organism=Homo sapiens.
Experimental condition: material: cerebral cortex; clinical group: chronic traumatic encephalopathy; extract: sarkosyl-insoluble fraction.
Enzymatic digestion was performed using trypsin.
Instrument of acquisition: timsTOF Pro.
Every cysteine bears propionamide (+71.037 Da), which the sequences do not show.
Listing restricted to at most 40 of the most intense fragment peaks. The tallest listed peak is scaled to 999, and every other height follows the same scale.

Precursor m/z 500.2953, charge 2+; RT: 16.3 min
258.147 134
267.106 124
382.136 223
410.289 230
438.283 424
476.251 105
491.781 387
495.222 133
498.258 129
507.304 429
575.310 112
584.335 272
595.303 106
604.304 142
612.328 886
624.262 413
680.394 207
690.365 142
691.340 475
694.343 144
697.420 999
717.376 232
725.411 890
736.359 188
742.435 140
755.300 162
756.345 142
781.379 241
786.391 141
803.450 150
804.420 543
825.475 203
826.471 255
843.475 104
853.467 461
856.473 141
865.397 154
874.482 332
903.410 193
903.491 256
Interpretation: RPALCIQK (near certain, 99%)
Modified residues: only the fixed ones
Matched intensity: 46%
Cleavages seen: 5 of 7
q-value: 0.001
Protein: Small G protein signaling modulator 1 (SGSM1, Q2NKQ1)
Position in protein: 219-226
Protein's organism: Homo sapiens
Neutral mass: 998.576 Da
Order taken from the database: P2-L4
Fragment ions:
- 258.147: y2-NH3
- 410.289: a4
- 438.283: b4
- 491.781: prec-NH3^2+
- 584.335: a5
- 595.303: b5-NH3
- 612.328: b5
- 697.420: a6
- 725.411: b6
- 825.475: a7
- 843.475: y7
- 853.467: b7